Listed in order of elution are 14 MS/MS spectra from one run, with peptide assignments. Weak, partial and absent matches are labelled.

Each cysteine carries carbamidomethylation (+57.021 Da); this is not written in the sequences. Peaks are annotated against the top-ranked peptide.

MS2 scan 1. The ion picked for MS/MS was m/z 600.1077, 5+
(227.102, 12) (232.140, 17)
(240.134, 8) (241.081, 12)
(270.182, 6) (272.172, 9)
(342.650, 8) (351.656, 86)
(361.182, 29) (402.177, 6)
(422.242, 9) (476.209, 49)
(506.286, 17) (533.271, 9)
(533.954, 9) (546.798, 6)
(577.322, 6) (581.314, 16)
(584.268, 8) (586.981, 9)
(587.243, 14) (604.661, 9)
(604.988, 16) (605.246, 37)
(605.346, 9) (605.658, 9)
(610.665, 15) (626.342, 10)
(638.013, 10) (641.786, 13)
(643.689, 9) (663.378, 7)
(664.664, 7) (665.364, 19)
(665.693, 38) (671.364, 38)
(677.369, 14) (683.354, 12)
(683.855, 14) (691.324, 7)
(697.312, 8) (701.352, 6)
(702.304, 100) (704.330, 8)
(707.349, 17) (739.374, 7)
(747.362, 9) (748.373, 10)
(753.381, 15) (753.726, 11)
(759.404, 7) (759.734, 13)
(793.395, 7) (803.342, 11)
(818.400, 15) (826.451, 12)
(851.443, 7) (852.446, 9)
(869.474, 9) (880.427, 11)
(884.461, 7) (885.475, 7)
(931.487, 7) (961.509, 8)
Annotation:
702.304 y6
351.656 y6++
476.209 y4
605.246 y5
361.182 y3
665.364 b6-H2O
232.140 y2
753.381 b7-NH3
610.665 b17+++
677.369 b19+++
587.243 y5-H2O
227.102 int(PE)
803.342 y7
852.446 b8-NH3
643.689 b18+++
869.474 b8
586.981 b16+++
342.650 y6-H2O++
402.177 y7++
Matches:
- QTIKPDSVVEEKPGIHAVTYTPEDEGR via the M+1 peak 0.90

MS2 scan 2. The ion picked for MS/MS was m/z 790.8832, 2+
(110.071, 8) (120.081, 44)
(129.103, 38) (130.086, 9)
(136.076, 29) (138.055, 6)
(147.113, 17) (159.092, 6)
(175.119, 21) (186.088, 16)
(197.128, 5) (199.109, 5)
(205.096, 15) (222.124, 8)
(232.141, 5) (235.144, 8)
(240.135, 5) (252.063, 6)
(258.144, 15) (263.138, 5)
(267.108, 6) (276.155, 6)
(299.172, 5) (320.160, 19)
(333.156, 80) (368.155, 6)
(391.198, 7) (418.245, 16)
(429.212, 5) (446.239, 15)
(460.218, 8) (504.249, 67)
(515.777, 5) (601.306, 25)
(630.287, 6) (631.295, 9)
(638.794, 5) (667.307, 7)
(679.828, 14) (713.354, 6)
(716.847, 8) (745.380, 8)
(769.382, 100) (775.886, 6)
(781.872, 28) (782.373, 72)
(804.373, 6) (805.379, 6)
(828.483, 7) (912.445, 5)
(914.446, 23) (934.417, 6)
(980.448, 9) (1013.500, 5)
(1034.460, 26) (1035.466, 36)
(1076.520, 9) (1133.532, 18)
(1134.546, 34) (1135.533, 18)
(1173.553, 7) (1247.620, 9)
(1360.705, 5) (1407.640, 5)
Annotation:
333.156 b3
504.249 y4
120.081 Imm-F
129.103 y1-H2O
1035.466 y8 iso1
1134.546 y9 iso1
136.076 Imm-Y
1034.460 y8
1133.532 y9
147.113 y1
418.245 a4
258.144 y2-H2O
205.096 b2
446.239 b4
130.086 y1-NH3
110.071 Imm-H
667.307 y5
805.379 y6 iso1
276.155 y2
804.373 y6
368.155 int(TEH)
429.212 b4-NH3
299.172 int(GQI)
Matches:
- FGQIVTEHYPMEK via the M+2 peak 0.99

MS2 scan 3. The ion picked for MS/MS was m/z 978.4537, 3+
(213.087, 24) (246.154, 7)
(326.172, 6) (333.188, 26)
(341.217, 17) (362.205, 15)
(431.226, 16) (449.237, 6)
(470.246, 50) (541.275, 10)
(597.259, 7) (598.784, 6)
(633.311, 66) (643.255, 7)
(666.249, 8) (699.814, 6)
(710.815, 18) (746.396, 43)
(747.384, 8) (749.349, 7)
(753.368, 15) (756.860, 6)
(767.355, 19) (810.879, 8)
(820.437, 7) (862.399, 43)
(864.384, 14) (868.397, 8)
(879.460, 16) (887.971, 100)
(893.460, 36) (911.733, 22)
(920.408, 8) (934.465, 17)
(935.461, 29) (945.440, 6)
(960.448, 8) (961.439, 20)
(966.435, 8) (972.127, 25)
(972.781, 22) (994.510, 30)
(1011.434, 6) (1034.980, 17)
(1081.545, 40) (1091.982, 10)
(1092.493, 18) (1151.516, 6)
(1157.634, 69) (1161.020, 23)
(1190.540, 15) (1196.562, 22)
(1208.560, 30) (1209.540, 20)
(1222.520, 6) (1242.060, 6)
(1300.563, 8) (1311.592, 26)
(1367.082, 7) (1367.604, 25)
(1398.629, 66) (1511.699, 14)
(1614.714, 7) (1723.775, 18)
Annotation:
1398.629 y12
633.311 y5
470.246 y4
746.396 y6
862.399 y15++
1081.545 y9
893.460 y7
1208.560 b10
994.510 y8
1311.592 y11
333.188 y3
972.127 parent-NH3+++
213.087 int(DP)
911.733 y23+++
1196.562 y10
767.355 b13++
1092.493 y19++ iso1
710.815 b12++
1723.775 y15
431.226 b4-H2O
362.205 b3
1190.540 b10-H2O
864.384 b7
1511.699 y13
541.275 y9++
1091.982 y19++
810.879 b14++
868.397 b15++
1367.082 y23++
643.255 int(PDISDD)
246.154 y2
749.349 b6
1242.060 y21++
326.172 int(PDI)
699.814 y12++
449.237 b4
598.784 y10++
1011.434 b18-NH3++
1151.516 y20-H2O++
Matches:
- VVYSYHDTKDPDISDDSTFLYHSAR via the M+2 peak 0.99

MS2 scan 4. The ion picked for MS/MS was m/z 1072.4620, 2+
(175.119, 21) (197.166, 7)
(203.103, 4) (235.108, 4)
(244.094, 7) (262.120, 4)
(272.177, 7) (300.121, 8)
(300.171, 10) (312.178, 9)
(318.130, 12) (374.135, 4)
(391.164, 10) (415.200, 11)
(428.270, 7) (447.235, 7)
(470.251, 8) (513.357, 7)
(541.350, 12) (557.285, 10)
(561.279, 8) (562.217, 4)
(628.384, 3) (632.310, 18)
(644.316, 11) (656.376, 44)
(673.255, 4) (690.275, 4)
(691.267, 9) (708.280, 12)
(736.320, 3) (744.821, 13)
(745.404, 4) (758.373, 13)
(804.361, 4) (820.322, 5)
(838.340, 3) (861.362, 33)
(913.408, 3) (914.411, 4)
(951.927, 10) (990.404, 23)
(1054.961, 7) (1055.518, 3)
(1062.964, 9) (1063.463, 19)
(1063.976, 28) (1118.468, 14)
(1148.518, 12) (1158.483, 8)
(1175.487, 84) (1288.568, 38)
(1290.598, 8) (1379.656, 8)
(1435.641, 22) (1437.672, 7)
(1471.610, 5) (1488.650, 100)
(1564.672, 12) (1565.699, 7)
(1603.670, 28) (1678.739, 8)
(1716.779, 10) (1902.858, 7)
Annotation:
1175.487 y11
1288.568 y12
861.362 y8
990.404 y9
1435.641 y13
175.119 y1
1063.463 parent-NH3++
1118.468 y10
318.130 b3
1564.672 y14
708.280 b6
644.316 y6
391.164 int(FNE)
557.285 y5
312.178 y2
691.267 b6-NH3
1062.964 parent-H2O++
300.121 b3-H2O
470.251 y4
1678.739 y15
244.094 int(NE)
562.217 b5-NH3
203.103 b2
262.120 int(FN)
690.275 b6-H2O
838.340 b7-NH3
913.408 y16++
Matches:
- TTDFNEFLGQEGCSSGTHR via the M+1 peak 0.99

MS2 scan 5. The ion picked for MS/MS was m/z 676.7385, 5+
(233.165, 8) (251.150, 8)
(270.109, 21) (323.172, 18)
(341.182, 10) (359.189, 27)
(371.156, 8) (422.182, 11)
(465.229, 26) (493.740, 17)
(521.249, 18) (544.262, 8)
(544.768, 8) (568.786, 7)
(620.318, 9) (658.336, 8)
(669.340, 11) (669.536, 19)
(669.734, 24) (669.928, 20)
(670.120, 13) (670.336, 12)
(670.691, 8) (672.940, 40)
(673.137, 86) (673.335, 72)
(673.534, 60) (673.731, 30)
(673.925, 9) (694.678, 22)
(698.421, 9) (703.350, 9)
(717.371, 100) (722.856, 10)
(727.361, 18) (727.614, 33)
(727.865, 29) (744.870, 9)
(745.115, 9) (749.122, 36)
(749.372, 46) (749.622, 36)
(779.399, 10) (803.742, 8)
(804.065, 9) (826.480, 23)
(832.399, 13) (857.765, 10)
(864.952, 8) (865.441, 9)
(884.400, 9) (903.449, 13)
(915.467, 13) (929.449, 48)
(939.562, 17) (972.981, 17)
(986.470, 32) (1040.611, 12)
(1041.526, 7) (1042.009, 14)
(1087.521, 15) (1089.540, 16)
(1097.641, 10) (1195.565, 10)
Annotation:
673.137 parent-NH3^5
673.335 parent-NH3^5 iso1
673.534 parent-NH3^5 iso2
749.372 y6-NH3
672.940 parent-H2O^5
673.731 parent-NH3^5 iso3
694.678 y17+++
270.109 b3-NH3
972.981 y16++
1089.540 y8
915.467 y15++
903.449 y22+++
857.765 y21+++
864.952 y14++
1041.526 y17++
Matches:
- QGTVSPTHYNVIHDTTGLRPDHWQQLSYK via the M+1 peak 0.85

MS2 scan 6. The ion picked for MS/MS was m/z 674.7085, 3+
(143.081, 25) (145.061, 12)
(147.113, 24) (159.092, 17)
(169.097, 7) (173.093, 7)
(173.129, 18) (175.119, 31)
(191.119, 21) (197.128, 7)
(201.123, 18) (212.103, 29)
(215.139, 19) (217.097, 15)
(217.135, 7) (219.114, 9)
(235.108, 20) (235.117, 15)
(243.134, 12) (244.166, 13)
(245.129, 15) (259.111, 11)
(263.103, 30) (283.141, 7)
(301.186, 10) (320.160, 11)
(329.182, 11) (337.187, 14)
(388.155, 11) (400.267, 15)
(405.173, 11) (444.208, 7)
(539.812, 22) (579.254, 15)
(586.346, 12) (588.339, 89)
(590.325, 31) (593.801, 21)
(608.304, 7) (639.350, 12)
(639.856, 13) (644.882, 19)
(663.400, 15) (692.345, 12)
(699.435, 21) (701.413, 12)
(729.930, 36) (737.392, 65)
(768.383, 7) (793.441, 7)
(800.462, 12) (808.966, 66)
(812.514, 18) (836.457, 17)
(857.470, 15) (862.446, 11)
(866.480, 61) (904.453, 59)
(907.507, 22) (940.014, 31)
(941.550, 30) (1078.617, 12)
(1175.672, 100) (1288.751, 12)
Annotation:
1175.672 y9
588.339 y9++
808.966 y14++
866.480 y15++
729.930 y12++
940.014 y16++
941.550 y7
263.103 int(FD)
143.081 b2
147.113 y1
539.812 y8++
191.119 int(AF-CO)
699.435 y5
235.108 int(FD-CO)
215.139 int(EI-CO)
644.882 y10++
812.514 y6
159.092 Imm-W
857.470 y15-H2O++
400.267 y3
235.117 int(PH)
244.166 y2
1288.751 y10
800.462 y14-NH3++
243.134 int(EI)
1078.617 y8
586.346 y4
405.173 b4
329.182 int(GTGL)
219.114 int(AF)
Matches:
- AAFDGTGLLPHEILWRPK via the M+1 peak 0.99

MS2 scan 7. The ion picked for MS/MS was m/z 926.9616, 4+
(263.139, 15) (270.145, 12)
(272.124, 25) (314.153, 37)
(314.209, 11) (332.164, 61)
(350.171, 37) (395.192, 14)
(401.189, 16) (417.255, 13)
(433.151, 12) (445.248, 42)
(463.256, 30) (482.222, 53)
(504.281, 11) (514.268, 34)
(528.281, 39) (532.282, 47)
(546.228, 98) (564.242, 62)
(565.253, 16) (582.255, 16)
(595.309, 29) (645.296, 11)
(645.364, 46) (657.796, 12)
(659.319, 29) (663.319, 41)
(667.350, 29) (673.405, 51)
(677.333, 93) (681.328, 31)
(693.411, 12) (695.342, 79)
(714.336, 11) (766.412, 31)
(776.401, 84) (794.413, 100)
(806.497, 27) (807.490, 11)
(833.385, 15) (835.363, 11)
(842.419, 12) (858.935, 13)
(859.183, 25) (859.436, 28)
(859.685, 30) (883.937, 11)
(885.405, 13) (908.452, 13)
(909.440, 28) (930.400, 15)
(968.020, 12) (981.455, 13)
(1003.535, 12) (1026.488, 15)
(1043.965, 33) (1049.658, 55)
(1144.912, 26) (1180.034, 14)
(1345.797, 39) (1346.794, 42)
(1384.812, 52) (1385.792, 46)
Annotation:
1049.658 y9
673.405 y12++
1346.794 y12 iso1
1345.797 y12
859.685 y30++++ iso3
859.436 y30++++ iso2
1144.912 y30+++
272.124 b3
859.183 y30++++ iso1
1180.034 b21++
885.405 b16++
858.935 y30++++
1003.535 y18++
968.020 y17++
Matches:
- GDVPATFIHEDDKCIAMDDIN(+0.98)PQAPVHFLVIPK via the M+1 peak 0.40
- GDVPATFIHEDDKCIAMDDINPQAPVHFLVIPK via the M+2 peak 0.20
Deamidation and a 13C precursor both add about 1 Da.

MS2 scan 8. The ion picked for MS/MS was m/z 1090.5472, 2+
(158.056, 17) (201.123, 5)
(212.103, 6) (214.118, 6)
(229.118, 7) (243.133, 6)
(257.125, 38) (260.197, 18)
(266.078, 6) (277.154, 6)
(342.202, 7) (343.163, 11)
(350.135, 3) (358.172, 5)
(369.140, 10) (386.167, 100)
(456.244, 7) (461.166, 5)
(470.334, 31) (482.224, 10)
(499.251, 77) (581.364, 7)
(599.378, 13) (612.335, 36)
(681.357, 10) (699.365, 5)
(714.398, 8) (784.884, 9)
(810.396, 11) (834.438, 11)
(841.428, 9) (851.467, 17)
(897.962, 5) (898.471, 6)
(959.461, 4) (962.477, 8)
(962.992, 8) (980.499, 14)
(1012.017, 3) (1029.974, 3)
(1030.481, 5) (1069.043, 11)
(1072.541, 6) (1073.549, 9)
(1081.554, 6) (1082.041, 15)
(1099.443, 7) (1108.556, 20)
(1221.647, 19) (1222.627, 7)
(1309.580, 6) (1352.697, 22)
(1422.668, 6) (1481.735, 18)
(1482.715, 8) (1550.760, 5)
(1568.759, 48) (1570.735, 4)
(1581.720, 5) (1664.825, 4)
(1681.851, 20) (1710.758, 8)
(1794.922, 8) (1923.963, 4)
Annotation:
386.167 b3
499.251 b4
1568.759 y13
257.125 b2
612.335 b5
470.334 y4
1352.697 y11
1681.851 y14
1108.556 y9
1221.647 y10
260.197 y2
1481.735 y12
851.467 y7
158.056 b1
1082.041 parent-NH3++
980.499 y8
599.378 y5
810.396 b7-H2O
834.438 y7-NH3
369.140 b3-NH3
681.357 b6-H2O
482.224 b4-NH3
841.428 y14++
784.884 y13++
1710.758 b14
714.398 y6
962.477 y16++
1794.922 y15
342.202 int(VEL)
581.364 y5-H2O
229.118 int(VE)
898.471 y15++ iso1
1072.541 b9
1081.554 parent-H2O++
243.133 int(EL)
699.365 b6
1581.720 b13
201.123 int(LS)
358.172 a3
897.962 y15++
1550.760 y13-H2O
959.461 b8
1664.825 y14-NH3
1923.963 y16
1012.017 y17++
Matches:
- (+43.01)-NVELLSEMIQEHDEPILK 0.90

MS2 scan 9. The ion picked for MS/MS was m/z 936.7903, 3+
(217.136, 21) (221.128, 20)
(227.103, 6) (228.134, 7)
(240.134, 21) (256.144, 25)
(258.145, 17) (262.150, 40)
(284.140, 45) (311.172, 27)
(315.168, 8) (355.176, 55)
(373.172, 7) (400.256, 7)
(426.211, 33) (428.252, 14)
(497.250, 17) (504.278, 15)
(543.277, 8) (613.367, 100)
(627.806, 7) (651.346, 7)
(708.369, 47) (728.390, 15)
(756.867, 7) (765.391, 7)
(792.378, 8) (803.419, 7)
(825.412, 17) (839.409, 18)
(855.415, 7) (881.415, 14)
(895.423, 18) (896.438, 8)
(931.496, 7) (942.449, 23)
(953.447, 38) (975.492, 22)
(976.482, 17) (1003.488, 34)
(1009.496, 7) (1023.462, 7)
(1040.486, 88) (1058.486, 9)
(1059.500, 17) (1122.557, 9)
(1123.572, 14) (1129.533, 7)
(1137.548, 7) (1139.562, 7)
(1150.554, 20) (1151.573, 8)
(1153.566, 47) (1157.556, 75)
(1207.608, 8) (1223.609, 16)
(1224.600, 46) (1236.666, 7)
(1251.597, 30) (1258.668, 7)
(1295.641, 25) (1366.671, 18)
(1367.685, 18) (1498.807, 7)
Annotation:
1040.486 y9
1157.556 b9
355.176 int(PWA)
1153.566 y10
708.369 y6
1224.600 y11
284.140 int(PW)
262.150 y2
953.447 y8
426.211 int(PWAA)
256.144 int(PW-CO)
1295.641 y12
240.134 int(KE-H2O)
1367.685 y13 iso1
1366.671 y13
839.409 y7
895.423 b7
497.250 int(PWAAA)
258.145 int(KE)
825.412 y15++
504.278 y4
1058.486 b8
315.168 int(LSN)
627.806 b10++
651.346 y5
1023.462 y9-NH3
Matches:
- YLTKEEMYVPWAAALSNMGFLESR via the M+2 peak 0.99

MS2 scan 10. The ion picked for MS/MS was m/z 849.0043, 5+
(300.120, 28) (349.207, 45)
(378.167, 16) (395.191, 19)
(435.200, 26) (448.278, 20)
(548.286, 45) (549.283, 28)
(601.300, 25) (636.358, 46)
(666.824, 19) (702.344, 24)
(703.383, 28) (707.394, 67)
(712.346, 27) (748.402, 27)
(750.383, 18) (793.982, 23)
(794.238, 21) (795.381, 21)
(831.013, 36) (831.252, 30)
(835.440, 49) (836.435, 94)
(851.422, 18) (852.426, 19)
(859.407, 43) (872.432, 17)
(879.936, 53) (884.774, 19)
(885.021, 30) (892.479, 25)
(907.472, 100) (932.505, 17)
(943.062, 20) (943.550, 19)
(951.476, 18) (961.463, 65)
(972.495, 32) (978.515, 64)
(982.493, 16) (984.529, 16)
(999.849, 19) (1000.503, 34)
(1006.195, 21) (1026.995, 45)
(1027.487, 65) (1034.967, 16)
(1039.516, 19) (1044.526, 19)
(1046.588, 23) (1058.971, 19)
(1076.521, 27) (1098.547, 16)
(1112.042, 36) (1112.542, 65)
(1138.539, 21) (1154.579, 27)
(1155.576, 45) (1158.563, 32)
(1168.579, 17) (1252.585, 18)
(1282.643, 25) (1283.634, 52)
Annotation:
907.472 y9
836.435 y8
707.394 y7
1027.487 b18++ iso1
961.463 b17++
1112.542 b20++ iso1
978.515 y10
879.936 b16++
636.358 y6
1026.995 b18++
349.207 y3
1112.042 b20++
1076.521 b19++
601.300 b10++
702.344 b12++
1138.539 y11
448.278 y4
666.824 b11++
851.422 b15++
1252.585 y12
1168.579 b21++
872.432 b7
1034.967 y19-H2O++
Matches:
- YKGHVTWDTLMAANLGYMVALMYNQNNCAAEASTVTTK via the M+3 peak 0.85
- YKGHVTWDTLMAANLGYMVALMYN(+0.98)QNNCAAEASTVTTK via the M+2 peak 0.05
Deamidation and a 13C precursor both add about 1 Da.

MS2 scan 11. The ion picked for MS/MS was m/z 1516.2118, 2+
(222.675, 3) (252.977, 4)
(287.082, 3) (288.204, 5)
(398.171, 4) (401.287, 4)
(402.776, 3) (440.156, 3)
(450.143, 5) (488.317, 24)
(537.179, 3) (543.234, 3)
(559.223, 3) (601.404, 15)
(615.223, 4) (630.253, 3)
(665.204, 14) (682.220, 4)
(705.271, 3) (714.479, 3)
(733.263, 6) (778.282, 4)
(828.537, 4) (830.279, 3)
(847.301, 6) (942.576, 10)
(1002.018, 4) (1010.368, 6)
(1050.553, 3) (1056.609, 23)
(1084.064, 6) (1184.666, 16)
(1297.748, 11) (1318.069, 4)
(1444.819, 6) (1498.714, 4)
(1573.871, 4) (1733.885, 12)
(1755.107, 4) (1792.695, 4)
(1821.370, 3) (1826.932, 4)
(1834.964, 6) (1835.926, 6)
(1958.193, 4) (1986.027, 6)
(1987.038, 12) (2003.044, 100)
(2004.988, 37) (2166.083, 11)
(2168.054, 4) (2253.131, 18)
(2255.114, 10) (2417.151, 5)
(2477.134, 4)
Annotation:
2003.044 y17
488.317 y4
1056.609 y9
2253.131 y19
1184.666 y10
601.404 y5
1733.885 y14
1987.038 y17-NH3 iso1
1297.748 y11
2166.083 y18
942.576 y8
1010.368 b8-H2O
1834.964 y15
1986.027 y17-NH3
1444.819 y12
847.301 b7-H2O
450.143 b4-H2O
288.204 y2
401.287 y3
615.223 b5
1002.018 y17++
778.282 b6
828.537 y7
1573.871 y13
398.171 int(SYF)
714.479 y6
287.082 b3-H2O
Matches:
- GCSYFYSYPATCEFLQNNNLLSIIR via the M+1 peak 0.99

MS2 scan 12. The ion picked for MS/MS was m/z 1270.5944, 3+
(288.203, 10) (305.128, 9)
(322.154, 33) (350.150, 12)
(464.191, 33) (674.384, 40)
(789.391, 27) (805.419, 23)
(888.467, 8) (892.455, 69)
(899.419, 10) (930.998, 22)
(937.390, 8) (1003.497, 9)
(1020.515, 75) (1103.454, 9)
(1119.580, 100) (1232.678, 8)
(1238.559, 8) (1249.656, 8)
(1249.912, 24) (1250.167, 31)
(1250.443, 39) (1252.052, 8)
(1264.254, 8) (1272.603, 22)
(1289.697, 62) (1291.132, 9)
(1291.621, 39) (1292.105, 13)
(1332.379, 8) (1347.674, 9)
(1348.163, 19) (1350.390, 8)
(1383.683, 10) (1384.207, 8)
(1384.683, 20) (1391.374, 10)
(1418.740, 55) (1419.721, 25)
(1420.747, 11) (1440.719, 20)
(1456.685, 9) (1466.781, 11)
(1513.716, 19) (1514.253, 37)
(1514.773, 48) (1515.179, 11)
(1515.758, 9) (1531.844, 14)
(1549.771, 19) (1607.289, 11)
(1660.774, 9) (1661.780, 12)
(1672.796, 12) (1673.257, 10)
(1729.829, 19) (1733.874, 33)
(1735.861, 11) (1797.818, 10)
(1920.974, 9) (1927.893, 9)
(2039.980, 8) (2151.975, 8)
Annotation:
1119.580 y10
1020.515 y9
892.455 y8
1289.697 y12
1418.740 y13
1514.773 y14-NH3
674.384 y6
1733.874 y16
805.419 y7
1531.844 y14
288.203 y2
1103.454 b11
1003.497 y9-NH3
1232.678 y11
1264.254 parent-H2O+++
Matches:
- ESSKPEGGEAMETDQANQSVSDLEGIVQSMGSEILR via the M+1 peak 0.85

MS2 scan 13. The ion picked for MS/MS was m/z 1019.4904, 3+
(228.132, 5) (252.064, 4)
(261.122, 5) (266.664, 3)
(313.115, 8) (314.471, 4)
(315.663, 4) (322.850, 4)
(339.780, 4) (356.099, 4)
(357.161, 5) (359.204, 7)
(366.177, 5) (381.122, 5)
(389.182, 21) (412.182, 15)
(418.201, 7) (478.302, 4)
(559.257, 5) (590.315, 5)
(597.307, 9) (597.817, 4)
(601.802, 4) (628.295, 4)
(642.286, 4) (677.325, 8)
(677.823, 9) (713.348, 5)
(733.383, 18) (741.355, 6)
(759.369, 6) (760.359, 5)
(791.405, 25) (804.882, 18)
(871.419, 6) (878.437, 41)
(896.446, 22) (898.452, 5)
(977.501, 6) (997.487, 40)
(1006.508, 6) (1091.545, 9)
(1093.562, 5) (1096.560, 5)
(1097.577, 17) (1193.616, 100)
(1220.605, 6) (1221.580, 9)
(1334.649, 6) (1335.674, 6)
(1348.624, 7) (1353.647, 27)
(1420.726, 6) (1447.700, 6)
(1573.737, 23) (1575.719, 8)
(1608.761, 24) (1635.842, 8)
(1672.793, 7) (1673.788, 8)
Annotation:
878.437 y8
791.405 y7
1608.761 y14
389.182 int(PYQ)
804.882 y14++
1091.545 y10
1221.580 b9
677.325 y6-NH3
1348.624 y12
359.204 y3
1220.605 y11
977.501 y9
1334.649 b10
601.802 y11-H2O++
Matches:
- QWLYLDCIELLPYQENVSPTSFSPR via the M+1 peak 0.90

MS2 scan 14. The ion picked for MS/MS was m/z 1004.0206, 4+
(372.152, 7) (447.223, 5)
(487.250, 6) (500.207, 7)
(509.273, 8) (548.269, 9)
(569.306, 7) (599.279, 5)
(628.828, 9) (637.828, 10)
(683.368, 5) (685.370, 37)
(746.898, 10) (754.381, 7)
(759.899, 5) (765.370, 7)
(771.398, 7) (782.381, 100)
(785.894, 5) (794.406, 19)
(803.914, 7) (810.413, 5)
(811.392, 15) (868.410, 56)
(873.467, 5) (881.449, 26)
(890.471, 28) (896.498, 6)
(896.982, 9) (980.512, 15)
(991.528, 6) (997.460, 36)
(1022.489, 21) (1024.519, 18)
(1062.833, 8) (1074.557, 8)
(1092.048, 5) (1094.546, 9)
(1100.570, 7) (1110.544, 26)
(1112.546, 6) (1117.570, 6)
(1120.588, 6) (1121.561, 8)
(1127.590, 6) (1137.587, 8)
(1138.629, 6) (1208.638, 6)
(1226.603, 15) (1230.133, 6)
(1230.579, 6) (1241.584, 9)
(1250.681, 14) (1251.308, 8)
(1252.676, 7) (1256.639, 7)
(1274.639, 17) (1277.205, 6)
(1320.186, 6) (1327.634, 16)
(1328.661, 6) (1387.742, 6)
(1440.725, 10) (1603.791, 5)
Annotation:
782.381 y7
881.449 y8
1327.634 y12
1226.603 y11
980.512 y9
1440.725 y13
548.269 y5
1241.584 y22-H2O++
1094.546 y10-NH3
1138.629 b20-NH3++
1603.791 y14
447.223 y4
Matches:
- FIPFGPIFHLDLLNQALDLQNYLTDMVVPHTENGK via the M+3 peak 0.70
- FIPFGPIFHLDLLNQALDLQN(+0.98)YLTDMVVPHTENGK via the M+2 peak 0.10
Deamidation and a 13C precursor both add about 1 Da.

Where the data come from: This one is from Nematostella vectensis. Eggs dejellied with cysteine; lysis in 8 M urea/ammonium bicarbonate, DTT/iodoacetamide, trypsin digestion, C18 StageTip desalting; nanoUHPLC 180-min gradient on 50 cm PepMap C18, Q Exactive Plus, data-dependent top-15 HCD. Cleaved with trypsin. Peptides were fragmented with HCD.